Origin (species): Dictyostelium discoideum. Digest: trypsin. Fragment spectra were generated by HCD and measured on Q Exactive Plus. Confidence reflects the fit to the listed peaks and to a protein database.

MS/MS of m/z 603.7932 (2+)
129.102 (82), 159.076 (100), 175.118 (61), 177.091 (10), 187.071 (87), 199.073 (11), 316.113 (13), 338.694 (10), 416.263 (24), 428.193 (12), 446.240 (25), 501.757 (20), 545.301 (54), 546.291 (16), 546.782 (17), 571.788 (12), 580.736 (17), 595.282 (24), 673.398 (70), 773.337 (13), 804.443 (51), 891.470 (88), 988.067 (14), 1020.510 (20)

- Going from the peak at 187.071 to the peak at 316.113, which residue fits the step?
  The spacing of 129.042 matches glutamate (E), whose residue mass is 129.043.

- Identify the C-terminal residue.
  Arginine (R).

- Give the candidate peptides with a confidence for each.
  DAESMKEQIR
Confidence in the match: 99%
Lower-ranked matches: nothing close

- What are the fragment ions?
  159.076 = a2, 175.118 = y1, 187.071 = b2, 316.113 = b3, 416.263 = y3, 446.240 = y7(2+), 501.757 = y8-H2O(2+), 545.301 = y4, 595.282 = p-NH3(2+), 673.398 = y5, 804.443 = y6, 891.470 = y7, 1020.510 = y8

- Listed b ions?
  b2 and b3.

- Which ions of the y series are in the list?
  y1, y3, y4, y5, y6, y7 and y8.